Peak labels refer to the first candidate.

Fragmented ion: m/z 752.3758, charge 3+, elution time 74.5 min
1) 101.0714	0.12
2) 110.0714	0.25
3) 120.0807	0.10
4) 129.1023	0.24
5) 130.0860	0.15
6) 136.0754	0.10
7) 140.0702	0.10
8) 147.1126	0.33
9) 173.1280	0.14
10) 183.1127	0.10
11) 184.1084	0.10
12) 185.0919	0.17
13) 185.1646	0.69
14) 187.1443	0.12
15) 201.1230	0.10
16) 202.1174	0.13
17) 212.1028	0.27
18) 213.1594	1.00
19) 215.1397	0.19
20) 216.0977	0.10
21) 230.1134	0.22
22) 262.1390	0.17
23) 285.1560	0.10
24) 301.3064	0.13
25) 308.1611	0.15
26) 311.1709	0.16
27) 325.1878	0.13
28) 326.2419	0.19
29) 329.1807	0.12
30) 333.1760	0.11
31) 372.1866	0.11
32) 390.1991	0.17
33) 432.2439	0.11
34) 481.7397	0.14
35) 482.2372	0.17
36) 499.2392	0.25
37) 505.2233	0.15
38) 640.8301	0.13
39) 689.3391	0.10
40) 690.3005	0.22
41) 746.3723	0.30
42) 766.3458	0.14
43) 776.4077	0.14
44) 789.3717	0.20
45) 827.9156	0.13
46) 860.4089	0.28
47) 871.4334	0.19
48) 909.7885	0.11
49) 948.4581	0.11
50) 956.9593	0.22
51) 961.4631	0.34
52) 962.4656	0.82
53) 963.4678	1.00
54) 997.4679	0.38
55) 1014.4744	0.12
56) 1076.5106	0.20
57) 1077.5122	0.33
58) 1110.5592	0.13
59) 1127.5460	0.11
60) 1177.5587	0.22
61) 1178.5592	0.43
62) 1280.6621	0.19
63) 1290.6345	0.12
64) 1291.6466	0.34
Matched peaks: 147.1126: y1, 262.1390: y2, 390.1991: y3, 505.2233: y4, 690.3005: y6, 789.3717: y7, 860.4089: y8, 997.4679: y9, 499.2392: y9 2+, 1110.5592: y10, 1280.6621: y12, 640.8301: y12 2+, 776.4077: y15 2+, 827.9156: y16 2+, 871.4334: y17 2+, 956.9593: y19 2+, 230.1134: b2, 129.1023: y1-H2O, 130.0860: y1-NH3, 372.1866: y3-H2O, 948.4581: y19-NH3 2+, 212.1028: b2-H2O, 325.1878: b3-H2O, 1014.4744: b11-H2O, 1127.5460: b12-H2O, 101.0714: a1, 202.1174: a2, 746.3723: parent-H2O 3+, 285.1560: internal IGN, 329.1807: internal GTIG, 110.0714: immonium H
Peptide call: QTIGNSCGTIGLIHAVANN[Deamidated]QDK
Match confidence: very high
Runners-up: none found
Precursor error: +1.9 ppm; Explained intensity: 41%; Bond coverage: 15 of 21; Species: Mus musculus

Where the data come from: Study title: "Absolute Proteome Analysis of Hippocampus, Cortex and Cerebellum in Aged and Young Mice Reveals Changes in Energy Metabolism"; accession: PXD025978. Sample species: Mus musculus. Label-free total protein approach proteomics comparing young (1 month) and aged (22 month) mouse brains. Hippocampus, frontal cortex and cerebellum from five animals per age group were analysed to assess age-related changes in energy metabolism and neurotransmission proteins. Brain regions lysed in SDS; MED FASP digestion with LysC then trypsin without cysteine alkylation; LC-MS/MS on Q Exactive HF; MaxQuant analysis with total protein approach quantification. Conditions of this sample: strain: C57BL/10J; extract: SDS lysate, MED FASP LysC and trypsin digest. Proteins were digested with trypsin. Fragmentation: HCD; instrument: Q Exactive HF.